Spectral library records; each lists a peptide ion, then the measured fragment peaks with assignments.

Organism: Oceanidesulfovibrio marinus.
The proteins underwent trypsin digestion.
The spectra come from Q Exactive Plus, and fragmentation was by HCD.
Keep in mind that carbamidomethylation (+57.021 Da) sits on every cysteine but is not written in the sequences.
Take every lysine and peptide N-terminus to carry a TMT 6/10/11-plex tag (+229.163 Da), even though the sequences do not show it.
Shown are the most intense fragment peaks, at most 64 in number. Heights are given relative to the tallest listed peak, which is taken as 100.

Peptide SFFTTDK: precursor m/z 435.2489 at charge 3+
102.055	4	?
104.053	4	?
110.071	21	?
112.112	31	?
120.081	78	immonium F
136.076	5	?
141.102	3	?
159.076	5	?
166.053	9	?
169.097	7	?
175.086	10	?
175.119	22	?
183.149	100	?
185.092	6	?
211.144	40	?
217.082	6	?
225.196	5	?
230.170	36	intact tag
248.180	4	?
257.172	15	?
282.181	4	?
316.183	4	?
317.202	15	b1
328.207	9	?
329.191	15	?
337.214	4	?
347.691	4	?
351.177	4	?
358.228	15	?
365.238	13	?
367.228	10	?
376.275	89	y1
384.217	6	?
417.035	10	?
417.244	5	?
423.240	12	?
430.276	29	?
447.313	9	?
457.296	17	?
464.270	65	b2
471.312	12	?
489.359	10	?
491.302	46	y2
498.269	8	?
513.332	8	?
518.349	7	?
539.338	4	?
545.303	25	?
556.366	7	?
583.343	12	a3
584.397	4	?
592.349	26	y3
605.388	7	?
611.339	35	b3
633.318	8	?
636.390	7	?
657.374	9	?
658.387	43	?
676.422	10	?
694.375	11	b4-H2O
699.423	47	?
712.387	5	b4
746.403	4	?
798.493	6	?
Conf.: very strong, 99%